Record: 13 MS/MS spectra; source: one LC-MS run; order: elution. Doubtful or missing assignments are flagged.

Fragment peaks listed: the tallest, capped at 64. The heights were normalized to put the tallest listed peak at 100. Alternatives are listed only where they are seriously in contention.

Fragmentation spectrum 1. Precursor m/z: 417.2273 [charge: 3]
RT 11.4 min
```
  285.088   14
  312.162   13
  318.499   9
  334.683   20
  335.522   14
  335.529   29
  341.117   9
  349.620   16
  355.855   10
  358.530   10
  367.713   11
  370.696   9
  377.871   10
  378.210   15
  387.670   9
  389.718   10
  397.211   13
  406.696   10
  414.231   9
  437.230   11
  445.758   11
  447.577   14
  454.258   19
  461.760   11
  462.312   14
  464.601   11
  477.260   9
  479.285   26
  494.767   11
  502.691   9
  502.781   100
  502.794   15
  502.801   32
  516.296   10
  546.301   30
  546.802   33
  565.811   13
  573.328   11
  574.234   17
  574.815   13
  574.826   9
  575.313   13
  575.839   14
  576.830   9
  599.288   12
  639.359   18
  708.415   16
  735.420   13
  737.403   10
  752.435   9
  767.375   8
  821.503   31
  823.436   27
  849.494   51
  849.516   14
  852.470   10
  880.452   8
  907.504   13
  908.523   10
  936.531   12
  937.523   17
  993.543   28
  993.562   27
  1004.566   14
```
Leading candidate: TGSPNSRPALLH 0.90
Peak labels: 907.504 (y8), 454.258 (y8++), 1004.566 (y9), 502.781 (y9++), 546.301 (y10++), 574.815 (y11++), 565.811 (y11-H2O++), 546.802 (y10++ isotope), 575.313 (y11++ isotope)

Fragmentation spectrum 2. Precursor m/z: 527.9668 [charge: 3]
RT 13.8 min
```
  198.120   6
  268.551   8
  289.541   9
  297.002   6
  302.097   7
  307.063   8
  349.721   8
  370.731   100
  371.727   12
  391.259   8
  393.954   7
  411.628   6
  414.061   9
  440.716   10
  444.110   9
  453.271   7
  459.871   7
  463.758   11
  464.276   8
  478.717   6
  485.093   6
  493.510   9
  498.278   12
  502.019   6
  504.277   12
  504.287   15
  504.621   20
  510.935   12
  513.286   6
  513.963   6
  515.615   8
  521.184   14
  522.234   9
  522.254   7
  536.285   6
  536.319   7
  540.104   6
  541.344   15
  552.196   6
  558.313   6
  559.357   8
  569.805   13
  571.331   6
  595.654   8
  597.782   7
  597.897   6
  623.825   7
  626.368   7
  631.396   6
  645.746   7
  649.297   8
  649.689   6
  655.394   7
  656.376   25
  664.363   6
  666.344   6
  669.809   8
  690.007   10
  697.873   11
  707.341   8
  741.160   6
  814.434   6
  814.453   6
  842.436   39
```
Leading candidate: AVLRTDGEPRARLGA 0.60
Peak labels: 370.731 (y7++), 463.758 (y9++), 504.287 (y14+++), 541.344 (b5), 656.376 (b6), 842.436 (b8), 626.368 (y6-NH3), 697.873 (y13-NH3++), 302.097 (DGE internal), 504.621 (y14+++ isotope)

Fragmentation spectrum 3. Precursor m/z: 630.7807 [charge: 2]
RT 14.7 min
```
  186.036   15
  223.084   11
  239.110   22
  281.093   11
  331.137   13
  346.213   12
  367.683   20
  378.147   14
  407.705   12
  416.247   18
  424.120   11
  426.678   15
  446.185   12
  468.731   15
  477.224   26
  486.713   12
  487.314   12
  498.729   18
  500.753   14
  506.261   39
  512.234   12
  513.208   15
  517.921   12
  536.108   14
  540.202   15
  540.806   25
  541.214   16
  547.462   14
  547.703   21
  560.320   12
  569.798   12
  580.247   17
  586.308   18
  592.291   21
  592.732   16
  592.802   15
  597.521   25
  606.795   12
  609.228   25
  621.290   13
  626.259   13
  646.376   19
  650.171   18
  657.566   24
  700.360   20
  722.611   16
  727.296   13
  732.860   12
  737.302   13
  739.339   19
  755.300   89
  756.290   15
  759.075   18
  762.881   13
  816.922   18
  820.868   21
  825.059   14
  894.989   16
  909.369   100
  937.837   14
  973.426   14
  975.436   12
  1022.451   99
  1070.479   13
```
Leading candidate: [Acetyl]-SESGHSQPGLYG 0.90
Peak labels: 506.261 (y5), 540.202 (b5), 755.300 (b7), 378.147 (b7++), 426.678 (b8++), 909.369 (b9), 1022.451 (b10), 609.228 (b6-H2O), 446.185 (b9-H2O++), 727.296 (a7)

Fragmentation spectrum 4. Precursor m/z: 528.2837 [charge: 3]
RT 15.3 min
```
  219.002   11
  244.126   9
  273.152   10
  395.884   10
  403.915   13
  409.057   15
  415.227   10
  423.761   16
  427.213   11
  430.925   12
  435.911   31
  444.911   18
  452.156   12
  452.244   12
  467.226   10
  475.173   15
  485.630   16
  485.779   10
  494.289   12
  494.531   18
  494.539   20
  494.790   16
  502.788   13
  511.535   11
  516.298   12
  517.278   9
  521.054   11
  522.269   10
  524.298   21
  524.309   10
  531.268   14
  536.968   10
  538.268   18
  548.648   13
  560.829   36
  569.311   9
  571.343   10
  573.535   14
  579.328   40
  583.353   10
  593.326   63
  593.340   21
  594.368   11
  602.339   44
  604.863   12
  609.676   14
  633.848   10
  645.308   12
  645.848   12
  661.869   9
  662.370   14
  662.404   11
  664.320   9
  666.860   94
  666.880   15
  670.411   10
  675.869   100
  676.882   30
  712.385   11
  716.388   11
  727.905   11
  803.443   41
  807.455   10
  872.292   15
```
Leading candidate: ETGAGKHVPRAVFVD 0.90
Peak labels: 803.443 (y7), 676.882 (y13++), 517.278 (b10++), 602.339 (b12++), 675.869 (b13++), 593.326 (b12-H2O++), 666.860 (b13-H2O++), 716.388 (b14-H2O++), 522.269 (parent-H2O+++)

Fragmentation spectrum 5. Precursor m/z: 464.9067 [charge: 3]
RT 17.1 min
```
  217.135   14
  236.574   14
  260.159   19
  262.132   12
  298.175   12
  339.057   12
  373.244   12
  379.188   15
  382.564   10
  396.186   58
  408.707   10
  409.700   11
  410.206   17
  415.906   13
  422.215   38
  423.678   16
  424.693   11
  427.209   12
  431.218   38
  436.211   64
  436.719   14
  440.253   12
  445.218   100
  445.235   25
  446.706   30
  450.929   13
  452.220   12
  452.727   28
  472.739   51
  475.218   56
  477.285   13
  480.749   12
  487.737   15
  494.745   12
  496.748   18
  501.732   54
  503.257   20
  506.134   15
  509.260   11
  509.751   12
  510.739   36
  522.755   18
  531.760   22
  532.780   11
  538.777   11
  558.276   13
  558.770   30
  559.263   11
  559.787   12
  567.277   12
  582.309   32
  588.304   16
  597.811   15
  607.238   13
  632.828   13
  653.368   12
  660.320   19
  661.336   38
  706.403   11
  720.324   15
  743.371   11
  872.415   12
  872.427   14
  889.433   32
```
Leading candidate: AGTAINHSHMLLQ 0.99
Peak labels: 260.159 (y2), 373.244 (y3), 582.309 (y10++), 632.828 (y11++), 661.336 (y12++), 889.433 (b9), 445.218 (b9++), 510.739 (b10++), 567.277 (b11++), 872.415 (b9-NH3), 436.211 (b9-H2O++), 501.732 (b10-H2O++), 558.276 (b11-H2O++), 558.770 (b11-NH3++)

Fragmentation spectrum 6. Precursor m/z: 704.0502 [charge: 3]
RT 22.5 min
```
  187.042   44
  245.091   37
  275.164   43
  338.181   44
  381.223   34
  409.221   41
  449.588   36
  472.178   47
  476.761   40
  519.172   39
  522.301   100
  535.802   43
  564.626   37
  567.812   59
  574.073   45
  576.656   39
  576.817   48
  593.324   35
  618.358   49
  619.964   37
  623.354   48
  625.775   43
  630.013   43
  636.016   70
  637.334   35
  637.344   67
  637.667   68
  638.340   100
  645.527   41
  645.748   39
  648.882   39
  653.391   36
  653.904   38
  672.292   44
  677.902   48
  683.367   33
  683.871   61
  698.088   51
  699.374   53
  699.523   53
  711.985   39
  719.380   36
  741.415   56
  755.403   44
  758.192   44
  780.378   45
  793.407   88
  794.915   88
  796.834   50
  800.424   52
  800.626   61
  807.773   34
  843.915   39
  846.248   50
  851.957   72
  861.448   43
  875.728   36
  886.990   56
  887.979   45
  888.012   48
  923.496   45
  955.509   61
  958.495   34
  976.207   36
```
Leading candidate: TVHAITATQKTVDGPSGKLW 0.90
Peak labels: 958.495 (y9), 794.915 (y15++), 886.990 (y17++), 955.509 (y18++), 637.344 (y18+++), 338.181 (b3), 409.221 (b4), 522.301 (b5), 623.354 (b6), 923.496 (b9), 576.817 (b11++), 683.871 (b13++), 567.812 (b11-H2O++), 887.979 (b18-H2O++), 381.223 (a4)

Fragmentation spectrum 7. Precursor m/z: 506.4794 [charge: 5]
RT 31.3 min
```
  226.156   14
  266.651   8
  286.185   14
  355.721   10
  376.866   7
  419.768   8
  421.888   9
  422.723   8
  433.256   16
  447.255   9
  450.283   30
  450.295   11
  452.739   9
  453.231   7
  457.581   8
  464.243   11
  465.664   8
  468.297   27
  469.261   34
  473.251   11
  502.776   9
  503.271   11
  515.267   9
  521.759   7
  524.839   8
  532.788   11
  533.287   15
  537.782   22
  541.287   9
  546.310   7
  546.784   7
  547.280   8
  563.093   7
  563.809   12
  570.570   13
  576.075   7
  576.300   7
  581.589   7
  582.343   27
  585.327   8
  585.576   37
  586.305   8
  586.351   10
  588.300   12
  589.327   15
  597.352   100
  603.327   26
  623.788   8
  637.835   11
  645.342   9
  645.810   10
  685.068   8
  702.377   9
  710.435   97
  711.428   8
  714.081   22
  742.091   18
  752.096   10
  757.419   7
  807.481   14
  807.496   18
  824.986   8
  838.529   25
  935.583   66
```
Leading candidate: [Acetyl]-MNTSFTRKSHTFLPKLFFRK 0.90
Peak labels: 450.283 (y3), 597.352 (y4), 710.435 (y5), 355.721 (y5++), 838.529 (y6), 419.768 (y6++), 935.583 (y7), 468.297 (y7++), 524.839 (y8++), 824.986 (y13++), 685.068 (y16+++), 714.081 (y17+++), 286.185 (y2-NH3), 433.256 (y3-NH3), 226.156 (PK internal)

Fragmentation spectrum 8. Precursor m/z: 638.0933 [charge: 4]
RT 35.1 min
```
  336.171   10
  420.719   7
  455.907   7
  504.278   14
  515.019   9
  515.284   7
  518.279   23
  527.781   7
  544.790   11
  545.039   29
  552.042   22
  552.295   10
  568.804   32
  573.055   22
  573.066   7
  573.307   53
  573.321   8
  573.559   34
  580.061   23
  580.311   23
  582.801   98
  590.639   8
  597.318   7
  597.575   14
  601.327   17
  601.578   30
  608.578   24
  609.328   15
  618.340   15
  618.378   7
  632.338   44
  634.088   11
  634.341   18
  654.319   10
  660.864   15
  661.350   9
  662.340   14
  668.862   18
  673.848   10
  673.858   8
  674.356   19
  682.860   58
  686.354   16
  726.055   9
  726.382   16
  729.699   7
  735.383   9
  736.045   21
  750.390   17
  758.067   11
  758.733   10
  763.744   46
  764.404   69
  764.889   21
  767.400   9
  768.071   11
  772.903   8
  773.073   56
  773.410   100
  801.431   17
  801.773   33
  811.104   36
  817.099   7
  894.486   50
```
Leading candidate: [Acetyl]-ARMNRPAPVEVTYKNMRFLIT 0.99
Peak labels: 894.486 (y7), 336.171 (b5++), 518.279 (b9++), 582.801 (b10++), 632.338 (b11++), 682.860 (b12++), 590.639 (b15+++), 686.354 (b17+++), 735.383 (b18+++), 773.073 (b19+++), 654.319 (b5-NH3), 750.390 (b6-H2O), 673.858 (b12-H2O++), 773.410 (b19+++ isotope)

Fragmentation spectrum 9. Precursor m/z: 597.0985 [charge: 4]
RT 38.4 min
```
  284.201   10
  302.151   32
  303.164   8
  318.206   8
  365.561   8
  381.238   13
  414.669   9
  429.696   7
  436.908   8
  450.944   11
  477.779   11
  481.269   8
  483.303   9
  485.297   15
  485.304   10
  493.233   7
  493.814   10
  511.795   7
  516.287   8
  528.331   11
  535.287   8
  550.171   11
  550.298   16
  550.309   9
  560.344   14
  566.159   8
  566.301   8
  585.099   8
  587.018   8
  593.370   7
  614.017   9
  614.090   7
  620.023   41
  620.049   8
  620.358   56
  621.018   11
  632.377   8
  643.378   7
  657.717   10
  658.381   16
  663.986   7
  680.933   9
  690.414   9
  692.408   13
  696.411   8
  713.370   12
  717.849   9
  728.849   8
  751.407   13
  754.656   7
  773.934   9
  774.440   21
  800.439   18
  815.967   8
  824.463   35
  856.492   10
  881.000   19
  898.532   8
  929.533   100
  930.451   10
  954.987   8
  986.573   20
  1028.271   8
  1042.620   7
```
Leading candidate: MGLLLPLTYAMKRHKWSVLK 0.90
Peak labels: 632.377 (y5), 692.408 (y11++), 773.934 (y12++), 516.287 (y12+++), 824.463 (y13++), 881.000 (y14++), 929.533 (y15++), 620.023 (y15+++), 657.717 (y16+++), 1042.620 (y17++), 302.151 (b3), 528.331 (b5), 620.358 (y15+++ isotope)

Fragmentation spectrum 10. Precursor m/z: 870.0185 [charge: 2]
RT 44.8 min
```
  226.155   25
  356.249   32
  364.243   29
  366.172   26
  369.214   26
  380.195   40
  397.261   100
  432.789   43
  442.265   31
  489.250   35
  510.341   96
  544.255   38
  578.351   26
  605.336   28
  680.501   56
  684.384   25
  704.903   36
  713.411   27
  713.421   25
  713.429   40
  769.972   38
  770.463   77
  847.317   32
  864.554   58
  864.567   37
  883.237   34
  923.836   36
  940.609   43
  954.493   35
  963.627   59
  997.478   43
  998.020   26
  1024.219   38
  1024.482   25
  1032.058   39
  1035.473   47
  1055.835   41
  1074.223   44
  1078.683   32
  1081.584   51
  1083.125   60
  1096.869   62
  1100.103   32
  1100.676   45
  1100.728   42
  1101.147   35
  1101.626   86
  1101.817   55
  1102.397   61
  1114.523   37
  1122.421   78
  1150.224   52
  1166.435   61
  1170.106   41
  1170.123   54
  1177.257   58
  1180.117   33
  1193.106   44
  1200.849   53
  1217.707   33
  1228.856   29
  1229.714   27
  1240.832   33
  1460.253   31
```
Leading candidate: TVIQYGNVIQLLHLK 0.99
Peak labels: 397.261 (y3), 510.341 (y4), 864.567 (y7), 432.789 (y7++), 963.627 (y8), 713.411 (y12++), 442.265 (b4), 605.336 (b5), 704.903 (y12-NH3++)

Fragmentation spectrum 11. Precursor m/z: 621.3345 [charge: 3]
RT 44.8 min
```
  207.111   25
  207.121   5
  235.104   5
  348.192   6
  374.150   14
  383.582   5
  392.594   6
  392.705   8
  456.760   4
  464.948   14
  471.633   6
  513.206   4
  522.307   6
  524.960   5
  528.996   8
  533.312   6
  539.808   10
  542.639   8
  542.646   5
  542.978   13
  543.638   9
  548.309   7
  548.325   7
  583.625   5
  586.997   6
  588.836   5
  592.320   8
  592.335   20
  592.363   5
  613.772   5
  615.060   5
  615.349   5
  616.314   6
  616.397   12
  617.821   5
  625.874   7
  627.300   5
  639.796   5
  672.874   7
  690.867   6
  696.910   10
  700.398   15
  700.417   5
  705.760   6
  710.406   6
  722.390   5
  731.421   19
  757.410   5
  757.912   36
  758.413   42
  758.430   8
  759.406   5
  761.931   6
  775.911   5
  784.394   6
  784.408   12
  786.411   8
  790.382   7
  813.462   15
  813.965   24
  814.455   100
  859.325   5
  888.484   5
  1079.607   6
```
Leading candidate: SFLDAFRLKPSLLHMS 0.90
Peak labels: 374.150 (y3), 784.408 (y7), 392.705 (y7++), 700.398 (y12++), 757.912 (y13++), 814.455 (y14++), 348.192 (b3), 539.808 (b9++), 813.462 (b14++), 207.111 (a2), 758.413 (y13++ isotope), 813.965 (b14++ isotope)

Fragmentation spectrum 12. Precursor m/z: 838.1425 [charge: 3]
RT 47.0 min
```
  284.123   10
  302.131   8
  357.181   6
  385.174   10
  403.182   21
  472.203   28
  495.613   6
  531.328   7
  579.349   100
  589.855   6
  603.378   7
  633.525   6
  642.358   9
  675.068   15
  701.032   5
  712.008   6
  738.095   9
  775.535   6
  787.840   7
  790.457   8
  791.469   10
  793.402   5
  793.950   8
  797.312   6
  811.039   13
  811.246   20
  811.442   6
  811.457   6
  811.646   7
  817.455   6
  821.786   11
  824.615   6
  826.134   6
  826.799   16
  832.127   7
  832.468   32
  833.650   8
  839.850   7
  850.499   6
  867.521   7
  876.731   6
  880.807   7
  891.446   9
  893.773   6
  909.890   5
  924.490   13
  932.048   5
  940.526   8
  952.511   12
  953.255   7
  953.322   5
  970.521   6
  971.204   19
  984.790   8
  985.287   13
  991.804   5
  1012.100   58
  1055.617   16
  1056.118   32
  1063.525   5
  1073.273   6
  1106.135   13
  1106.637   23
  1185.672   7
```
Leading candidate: [Acetyl]-TSATSPIILKWDPKSLEIRTLT 0.90
Peak labels: 603.378 (y5), 579.349 (y10++), 793.950 (y13++), 850.499 (y14++), 1012.100 (y17++), 1055.617 (y18++), 1106.135 (y19++), 790.457 (y21+++), 302.131 (b3), 403.182 (b4), 284.123 (b3-H2O), 385.174 (b4-H2O), 472.203 (b5-H2O), 832.127 (parent-H2O+++), 832.468 (parent-NH3+++), 1056.118 (y18++ isotope), 1106.637 (y19++ isotope)

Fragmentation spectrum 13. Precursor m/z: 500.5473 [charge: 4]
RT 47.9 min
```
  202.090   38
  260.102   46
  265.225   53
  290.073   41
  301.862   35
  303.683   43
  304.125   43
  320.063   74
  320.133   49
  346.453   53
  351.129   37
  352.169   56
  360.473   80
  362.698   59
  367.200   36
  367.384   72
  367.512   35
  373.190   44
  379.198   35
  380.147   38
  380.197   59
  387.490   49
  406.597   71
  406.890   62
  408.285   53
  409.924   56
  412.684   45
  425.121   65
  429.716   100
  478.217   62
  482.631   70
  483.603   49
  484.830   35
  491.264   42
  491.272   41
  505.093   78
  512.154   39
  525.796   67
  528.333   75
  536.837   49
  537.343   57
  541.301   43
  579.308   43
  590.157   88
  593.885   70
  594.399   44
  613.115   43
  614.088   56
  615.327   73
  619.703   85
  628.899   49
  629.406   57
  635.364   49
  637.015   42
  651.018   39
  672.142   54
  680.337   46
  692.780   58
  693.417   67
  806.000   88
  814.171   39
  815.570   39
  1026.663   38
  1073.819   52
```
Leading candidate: GAMLQIEALQEVLKKLKS 0.90
Peak labels: 815.570 (y7), 408.285 (y7++), 536.837 (y9++), 628.899 (y11++), 693.417 (y12++), 260.102 (b3), 373.190 (b4), 528.333 (y9-NH3++), 537.343 (y9++ isotope), 629.406 (y11++ isotope)

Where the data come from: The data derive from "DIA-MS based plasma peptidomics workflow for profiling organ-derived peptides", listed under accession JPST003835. The specimen is from Mus musculus. Experimental condition: material: cerebellum; extract: endogenous peptide extract. Undigested sample; no protease applied. Which instrument? timsTOF HT.